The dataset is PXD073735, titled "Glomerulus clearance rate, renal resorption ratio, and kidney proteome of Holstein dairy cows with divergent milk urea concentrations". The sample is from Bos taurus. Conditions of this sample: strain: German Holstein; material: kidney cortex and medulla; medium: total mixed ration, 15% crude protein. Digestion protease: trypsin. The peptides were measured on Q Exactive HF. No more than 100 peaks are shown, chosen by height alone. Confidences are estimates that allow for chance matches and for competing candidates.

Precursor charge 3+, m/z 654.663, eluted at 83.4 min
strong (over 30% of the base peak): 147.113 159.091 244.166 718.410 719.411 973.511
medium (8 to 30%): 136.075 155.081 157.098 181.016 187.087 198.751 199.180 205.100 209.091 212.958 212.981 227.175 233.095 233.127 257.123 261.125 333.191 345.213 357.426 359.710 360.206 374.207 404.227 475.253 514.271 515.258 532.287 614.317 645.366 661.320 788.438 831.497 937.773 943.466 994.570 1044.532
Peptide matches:
1) TMLDSLWAAGQE[+14.0157]LQAWK (strong, 90%)
Chemical formula: C89H136N22O26S
Calculated mass: 1960.9717 Da
Matched intensity: 42%
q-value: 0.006
Measured neutral mass: 1960.967 Da
Residues whose order the peaks leave open: T1-M2, L3-L6, W7-A8, G10-Q11
What each peak is: 147.11: y1, 333.19: y2, 404.23: y3, 532.29: y4, 645.37: y5, 788.44: y6, 973.51: y8, 1044.53: y9, 233.10: b2, 661.32: b6, 515.26: y4-NH3, 514.27: y9-NH3^2, 205.10: a2, 257.12: int. AGQ, 159.09: Imm-W